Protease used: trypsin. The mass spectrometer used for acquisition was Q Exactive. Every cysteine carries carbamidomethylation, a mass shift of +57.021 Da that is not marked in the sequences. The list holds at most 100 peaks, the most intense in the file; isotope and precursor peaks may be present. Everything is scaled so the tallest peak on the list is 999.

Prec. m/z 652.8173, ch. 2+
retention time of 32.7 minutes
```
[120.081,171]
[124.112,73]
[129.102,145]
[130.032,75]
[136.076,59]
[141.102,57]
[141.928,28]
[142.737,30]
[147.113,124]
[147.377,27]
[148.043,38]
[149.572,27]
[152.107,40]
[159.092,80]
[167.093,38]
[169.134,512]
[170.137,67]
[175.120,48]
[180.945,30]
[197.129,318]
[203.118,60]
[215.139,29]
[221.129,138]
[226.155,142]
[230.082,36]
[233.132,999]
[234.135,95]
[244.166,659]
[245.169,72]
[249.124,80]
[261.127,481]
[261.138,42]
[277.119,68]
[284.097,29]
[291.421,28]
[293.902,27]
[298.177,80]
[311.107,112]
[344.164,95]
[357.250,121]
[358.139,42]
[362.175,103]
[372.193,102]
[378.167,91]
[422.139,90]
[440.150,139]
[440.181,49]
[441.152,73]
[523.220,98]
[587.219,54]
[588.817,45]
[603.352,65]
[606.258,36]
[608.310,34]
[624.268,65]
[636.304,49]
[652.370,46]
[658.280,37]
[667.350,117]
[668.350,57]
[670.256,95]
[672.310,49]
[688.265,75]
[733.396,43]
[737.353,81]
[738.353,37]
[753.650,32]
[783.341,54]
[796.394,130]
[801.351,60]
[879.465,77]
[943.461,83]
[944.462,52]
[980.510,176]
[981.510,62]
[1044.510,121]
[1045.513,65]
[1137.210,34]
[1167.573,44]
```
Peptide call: M[+15.9949]LTFEYM[+15.9949]IPK, probability 99%
Modifications: oxidation on M1 and oxidation on M7
Formula: C60H93N11O17S2
Monoisotopic mass: 1303.6192 Da
Precursor mass error: +0.6 ppm
Explained intensity: 72%
Bond coverage: 8 of 9
Residues the ladder does not order: M1-L2
Ions assigned:
| m/z | ion |
|---|---|
| 147.113 | y1 |
| 244.166 | y2 |
| 357.250 | y3 |
| 667.350 | y5 |
| 796.394 | y6 |
| 943.461 | y7 |
| 1044.510 | y8 |
| 261.127 | b2 |
| 362.175 | b3 |
| 801.351 | b6 |
| 129.102 | y1-18 |
| 226.155 | y2-18 |
| 603.352 | y5-64 |
| 879.465 | y7-64 |
| 980.510 | y8-64 |
| 197.129 | b2-64 |
| 298.177 | b3-64 |
| 344.164 | b3-18 |
| 737.353 | b6-64 |
| 783.341 | b6-18 |
| 233.132 | a2 |
| 215.139 | LT internal |
| 221.129 | TF-28 internal |
| 249.124 | TF internal |
| 277.119 | FE internal |
| 311.107 | YM[+15.9949] internal |
| 378.167 | TFE internal |
| 422.139 | EYM[+15.9949]-18 internal |
| 440.150 | EYM[+15.9949] internal |
| 440.181 | FEY internal |
| 587.219 | FEYM[+15.9949] internal |
| 120.081 | imm. F |
| 136.076 | imm. Y |
| 234.135 | a2 M+1 |
| 245.169 | y2 M+1 |
| 441.152 | EYM[+15.9949] internal M+1 |
| 668.350 | y5 M+1 |
| 738.353 | b6-64 M+1 |
| 944.462 | y7 M+1 |
| 981.510 | y8-64 M+1 |
| 1045.513 | y8 M+1 |